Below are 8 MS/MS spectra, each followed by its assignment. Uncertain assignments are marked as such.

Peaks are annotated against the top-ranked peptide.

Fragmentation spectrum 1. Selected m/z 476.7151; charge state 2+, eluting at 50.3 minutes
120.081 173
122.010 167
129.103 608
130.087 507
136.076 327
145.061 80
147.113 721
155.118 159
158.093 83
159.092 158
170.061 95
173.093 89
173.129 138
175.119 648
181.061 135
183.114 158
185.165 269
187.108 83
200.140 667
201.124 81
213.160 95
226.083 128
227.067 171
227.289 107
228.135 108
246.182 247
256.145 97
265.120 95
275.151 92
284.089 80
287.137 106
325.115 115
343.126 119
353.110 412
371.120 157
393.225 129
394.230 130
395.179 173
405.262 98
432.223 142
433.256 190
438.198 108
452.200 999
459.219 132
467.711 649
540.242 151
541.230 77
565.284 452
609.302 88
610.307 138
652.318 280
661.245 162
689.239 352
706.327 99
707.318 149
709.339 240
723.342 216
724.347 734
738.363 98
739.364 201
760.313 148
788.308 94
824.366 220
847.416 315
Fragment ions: 129.103 y1-H2O, 130.087 y1-NH3, 147.113 y1, 226.083 b2-H2O, 227.067 b2-NH3, 246.182 y2, 284.089 b3-NH3, 371.120 b4-NH3, 395.179 y3, 452.200 y4, 467.711 p-H2O++, 540.242 b6-H2O, 541.230 b6-NH3, 565.284 y5, 652.318 y6, 689.239 b7-H2O, 709.339 y7, 788.308 b8-H2O, 824.366 y8
Leading candidate: QN(deam)GSLGC(mmts)VK, probability 0.99
Calculated monoisotopic mass: 951.4154 Da
Intensity explained: 44%
Measured neutral mass: 951.416 Da

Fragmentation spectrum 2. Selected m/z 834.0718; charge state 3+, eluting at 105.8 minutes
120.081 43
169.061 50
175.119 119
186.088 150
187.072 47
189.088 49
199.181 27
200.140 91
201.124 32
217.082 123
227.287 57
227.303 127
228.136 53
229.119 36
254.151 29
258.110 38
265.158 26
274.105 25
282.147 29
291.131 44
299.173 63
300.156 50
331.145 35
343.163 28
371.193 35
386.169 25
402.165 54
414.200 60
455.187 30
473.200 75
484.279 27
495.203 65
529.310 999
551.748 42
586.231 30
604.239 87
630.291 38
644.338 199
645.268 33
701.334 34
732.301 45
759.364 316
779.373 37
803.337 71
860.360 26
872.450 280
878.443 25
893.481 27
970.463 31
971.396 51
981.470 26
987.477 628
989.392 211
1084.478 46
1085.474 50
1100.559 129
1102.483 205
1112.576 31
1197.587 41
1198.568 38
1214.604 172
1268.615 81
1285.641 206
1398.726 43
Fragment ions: 169.061 internal EG-H2O, 175.119 y1, 186.088 internal GQ, 187.072 internal EG, 189.088 a2, 200.140 internal NL-CO, 201.124 internal LD-CO, 217.082 b2, 228.136 internal NL, 229.119 internal LD, 258.110 internal AGE, 265.158 y5++, 274.105 b3, 282.147 internal GEL-H2O, 299.173 internal IAN, 300.156 internal GEL, 331.145 internal QAM, 343.163 internal NLD, 371.193 internal AGEL, 386.169 internal EGQA, 402.165 b4, 414.200 internal ANLD, 455.187 b5-H2O, 473.200 b5, 529.310 y5, 586.231 b6-H2O, 604.239 b6, 644.338 y6, 732.301 b7, 759.364 y7, 803.337 b8, 860.360 b9, 872.450 y8, 971.396 b10-H2O, 987.477 y9, 989.392 b10, 1084.478 b11-H2O, 1085.474 b11-H2O iso1, 1100.559 y10, 1102.483 b11, 1197.587 y11-NH3, 1198.568 y23-NH3++, 1214.604 y11, 1285.641 y12, 1398.726 y13
Leading candidate: SEGQAMQAGELIANLDLDDPSAVR, probability 0.99
Calculated monoisotopic mass: 2499.1911 Da
Intensity explained: 86%
Measured neutral mass: 2499.194 Da

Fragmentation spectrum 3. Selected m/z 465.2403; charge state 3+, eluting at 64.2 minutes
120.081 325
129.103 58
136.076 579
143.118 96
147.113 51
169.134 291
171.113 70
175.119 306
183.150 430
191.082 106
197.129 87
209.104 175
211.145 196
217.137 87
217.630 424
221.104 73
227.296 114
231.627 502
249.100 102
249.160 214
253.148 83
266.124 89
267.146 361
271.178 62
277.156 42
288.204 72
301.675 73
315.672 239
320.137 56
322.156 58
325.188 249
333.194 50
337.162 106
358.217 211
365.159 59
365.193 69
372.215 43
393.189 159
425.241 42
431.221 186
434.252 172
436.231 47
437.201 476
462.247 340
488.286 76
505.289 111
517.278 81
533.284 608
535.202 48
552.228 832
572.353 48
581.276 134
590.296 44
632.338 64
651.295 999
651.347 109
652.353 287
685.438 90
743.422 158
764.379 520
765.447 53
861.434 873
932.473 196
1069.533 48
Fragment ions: 169.134 a2, 175.119 y1, 183.150 internal PL-CO, 197.129 b2, 209.104 internal HA, 211.145 internal PL, 231.627 b4++, 266.124 internal QH, 267.146 b5++, 271.178 y2-NH3, 288.204 y2, 315.672 b6++, 325.188 b3, 337.162 internal QHA, 365.193 internal VQH, 372.215 b7++, 425.241 internal PLVD, 431.221 y7++, 434.252 a4, 436.231 internal VQHA, 437.201 y3, 462.247 b4, 505.289 a5, 533.284 b5, 535.202 y4-NH3, 552.228 y4, 590.296 y10-H2O++, 651.295 y5, 743.422 b7, 764.379 y6, 861.434 y7, 932.473 y8, 1069.533 y9
Leading candidate: PVQHAPLVDC(mmts)IR, probability 0.99
Calculated monoisotopic mass: 1392.7006 Da
Intensity explained: 69%
Measured neutral mass: 1392.699 Da

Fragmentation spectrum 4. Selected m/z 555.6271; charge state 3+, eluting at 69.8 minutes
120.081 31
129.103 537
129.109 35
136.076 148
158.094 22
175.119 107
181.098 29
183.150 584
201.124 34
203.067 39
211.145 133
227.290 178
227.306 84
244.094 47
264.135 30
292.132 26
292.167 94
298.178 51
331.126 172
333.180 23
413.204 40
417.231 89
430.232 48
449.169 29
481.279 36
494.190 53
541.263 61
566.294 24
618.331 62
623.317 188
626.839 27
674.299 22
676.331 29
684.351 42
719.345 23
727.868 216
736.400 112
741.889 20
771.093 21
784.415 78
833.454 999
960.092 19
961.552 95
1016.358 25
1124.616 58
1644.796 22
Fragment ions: 136.076 imm(Y), 158.094 y1-NH3, 175.119 y1, 183.150 a2, 201.124 internal IS, 203.067 internal SD, 211.145 b2, 244.094 internal DQ, 264.135 internal QY-CO, 292.132 internal QY, 292.167 internal YK, 298.178 b3, 331.126 internal SDQ, 413.204 b4, 417.231 y7++, 481.279 y8++, 494.190 internal SDQY, 541.263 b5, 566.294 y4, 618.331 y10-NH3++, 623.317 y5, 626.839 y10++, 684.351 y11++, 727.868 y12++, 736.400 y6, 784.415 y13++, 833.454 y7, 961.552 y8, 1124.616 y9
Leading candidate: PISDQYKPLGYLDR, probability 0.99
Calculated monoisotopic mass: 1663.8570 Da
Intensity explained: 76%
Measured neutral mass: 1663.859 Da

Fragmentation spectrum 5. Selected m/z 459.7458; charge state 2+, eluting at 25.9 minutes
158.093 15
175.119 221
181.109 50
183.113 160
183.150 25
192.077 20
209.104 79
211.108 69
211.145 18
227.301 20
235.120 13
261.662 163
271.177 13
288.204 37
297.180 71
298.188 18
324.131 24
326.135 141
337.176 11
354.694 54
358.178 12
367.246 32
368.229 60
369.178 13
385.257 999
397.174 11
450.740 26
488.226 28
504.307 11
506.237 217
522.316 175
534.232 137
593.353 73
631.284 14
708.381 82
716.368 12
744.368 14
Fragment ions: 158.093 y1-NH3, 175.119 y1, 181.109 internal AH-CO, 183.113 a2, 183.150 internal PI-CO, 209.104 internal AH, 211.108 b2, 211.145 internal PI, 235.120 internal HP, 261.662 y4++, 271.177 y2-NH3, 288.204 y2, 297.180 y5++, 324.131 internal DAH, 326.135 b3, 354.694 y6++, 367.246 y3-H2O, 368.229 y3-NH3, 369.178 a4, 385.257 y3, 397.174 b4, 450.740 p-H2O++, 504.307 y4-H2O, 506.237 a5, 522.316 y4, 534.232 b5, 593.353 y5, 631.284 b6, 708.381 y6, 744.368 b7
Leading candidate: (pyro)-EVDAHPIR, probability 0.35; or anything else, probability 0.65
Measured neutral mass: 917.477 Da

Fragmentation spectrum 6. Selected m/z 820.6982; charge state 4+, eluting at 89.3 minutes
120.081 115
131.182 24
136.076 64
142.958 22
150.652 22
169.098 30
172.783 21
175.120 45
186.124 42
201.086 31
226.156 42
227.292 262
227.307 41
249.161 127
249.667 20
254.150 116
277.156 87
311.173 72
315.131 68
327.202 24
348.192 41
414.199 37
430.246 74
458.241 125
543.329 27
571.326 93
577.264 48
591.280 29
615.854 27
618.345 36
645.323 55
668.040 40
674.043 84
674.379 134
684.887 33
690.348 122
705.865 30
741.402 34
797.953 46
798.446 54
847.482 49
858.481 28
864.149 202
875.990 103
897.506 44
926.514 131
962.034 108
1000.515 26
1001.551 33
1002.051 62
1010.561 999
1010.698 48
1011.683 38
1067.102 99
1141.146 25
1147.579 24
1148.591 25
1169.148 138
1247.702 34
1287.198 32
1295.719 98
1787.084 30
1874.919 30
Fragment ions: 120.081 imm(F), 136.076 imm(Y), 169.098 internal PA, 175.120 y1, 201.086 internal AE, 226.156 internal PK(fo)-CO, 249.161 a2, 254.150 internal PK(fo), 277.156 b2, 311.173 internal NVP, 315.131 internal AEN, 327.202 internal VLN, 348.192 b3, 414.199 internal AENV, 458.241 internal PK(fo)GF, 571.326 internal PK(fo)GFL, 591.280 b5, 615.854 y11++, 674.043 y19+++, 674.379 y19+++ iso1, 690.348 b6, 741.402 y13++, 797.953 y14++, 847.482 y15++, 864.149 y24+++, 875.990 y16++, 926.514 y17++, 962.034 y18++, 1000.515 b9, 1001.551 y19-H2O++, 1002.051 y19-NH3++, 1010.561 y19++, 1067.102 y20++, 1147.579 b10, 1148.591 b10 iso1, 1169.148 y22++, 1287.198 y24-NH3++, 1295.719 y24++
Leading candidate: IYAENVPK(fo)GFLPATGVLNHYRPVAVSPSVR, probability 0.90
Calculated monoisotopic mass: 3278.7564 Da
Intensity explained: 77%
Measured neutral mass: 3278.764 Da

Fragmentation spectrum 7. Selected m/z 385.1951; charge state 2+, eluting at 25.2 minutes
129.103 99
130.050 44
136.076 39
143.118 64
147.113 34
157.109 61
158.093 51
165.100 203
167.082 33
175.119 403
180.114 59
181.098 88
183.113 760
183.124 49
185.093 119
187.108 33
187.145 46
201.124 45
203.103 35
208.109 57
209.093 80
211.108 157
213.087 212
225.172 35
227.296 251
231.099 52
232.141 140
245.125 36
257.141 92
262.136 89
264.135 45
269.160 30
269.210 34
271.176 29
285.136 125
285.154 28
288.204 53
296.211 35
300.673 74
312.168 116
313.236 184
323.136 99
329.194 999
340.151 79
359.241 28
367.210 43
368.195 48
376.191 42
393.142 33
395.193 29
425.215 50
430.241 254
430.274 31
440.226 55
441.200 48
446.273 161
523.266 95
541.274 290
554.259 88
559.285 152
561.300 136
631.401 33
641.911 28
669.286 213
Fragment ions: 157.109 y1-H2O, 158.093 y1-NH3, 175.119 y1, 183.113 a2, 203.103 internal ET-CO, 211.108 b2, 213.087 internal ET-H2O, 231.099 internal ET, 232.141 y2, 312.168 y3-NH3, 329.194 y3, 340.151 b3, 376.191 p-H2O++, 430.241 y4, 441.200 b4, 541.274 y5-H2O, 559.285 y5
Leading candidate: (pyro)-EVETPGR, probability 0.75; or anything else, probability 0.25
Measured neutral mass: 768.376 Da

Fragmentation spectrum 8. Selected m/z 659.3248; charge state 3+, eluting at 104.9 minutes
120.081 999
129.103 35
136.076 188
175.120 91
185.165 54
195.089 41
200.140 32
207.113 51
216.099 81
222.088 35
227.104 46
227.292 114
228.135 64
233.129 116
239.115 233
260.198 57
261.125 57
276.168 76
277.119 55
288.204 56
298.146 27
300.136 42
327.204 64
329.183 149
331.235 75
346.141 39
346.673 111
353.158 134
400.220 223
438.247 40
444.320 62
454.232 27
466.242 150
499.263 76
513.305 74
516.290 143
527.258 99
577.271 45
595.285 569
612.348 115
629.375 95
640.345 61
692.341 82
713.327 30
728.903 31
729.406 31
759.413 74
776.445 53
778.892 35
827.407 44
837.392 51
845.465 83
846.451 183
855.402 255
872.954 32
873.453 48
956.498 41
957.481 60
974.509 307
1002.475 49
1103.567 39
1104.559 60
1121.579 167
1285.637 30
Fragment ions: 120.081 imm(F), 136.076 imm(Y), 175.120 y1, 200.140 internal NL-CO, 227.104 internal EP, 228.135 internal NL, 233.129 internal PY-CO, 239.115 b2, 261.125 internal PY, 277.119 internal FE, 288.204 y2, 298.146 b5++, 346.141 internal FES(-h2o), 346.673 b6++, 353.158 b3, 438.247 a4, 454.232 internal NLEP, 466.242 b4, 499.263 y4-NH3, 516.290 y4, 577.271 b5-H2O, 595.285 b5, 612.348 y5-NH3, 629.375 y5, 692.341 b6, 759.413 y6-NH3, 776.445 y6, 827.407 a7, 837.392 b7-H2O, 845.465 y7, 855.402 b7, 956.498 y8-H2O, 957.481 y8-NH3, 974.509 y8, 1002.475 b8, 1103.567 y9-H2O, 1104.559 y9-NH3, 1121.579 y9
Leading candidate: THNLEPYFES(-h2o)FINNLR, probability 0.80; or THNLEPYFE(-h2o)SFINNLR, probability 0.10
The peaks do not settle the modification site.
Source protein: Keratin, type II cytoskeletal 1 (KRT1, P04264)
Protein's organism: Homo sapiens
Measured neutral mass: 1974.953 Da

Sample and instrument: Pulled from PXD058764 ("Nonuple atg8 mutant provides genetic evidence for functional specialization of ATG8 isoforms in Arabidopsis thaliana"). The analysed material came from Arabidopsis thaliana. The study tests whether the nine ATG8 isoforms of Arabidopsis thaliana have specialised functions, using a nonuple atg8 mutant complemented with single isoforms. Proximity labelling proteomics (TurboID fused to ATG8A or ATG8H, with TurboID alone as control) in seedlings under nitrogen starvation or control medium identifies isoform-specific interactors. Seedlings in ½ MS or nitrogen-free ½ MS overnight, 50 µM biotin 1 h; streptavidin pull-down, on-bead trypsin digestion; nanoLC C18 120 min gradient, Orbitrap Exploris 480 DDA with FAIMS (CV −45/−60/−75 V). Sample details: strain: Col-0; material: seedlings, 7-day-old; extract: streptavidin pull-down of biotinylated proteins, on-bead trypsin digest. Proteolysis: trypsin. MS instrument: Orbitrap Exploris 480 | fragmentation: HCD.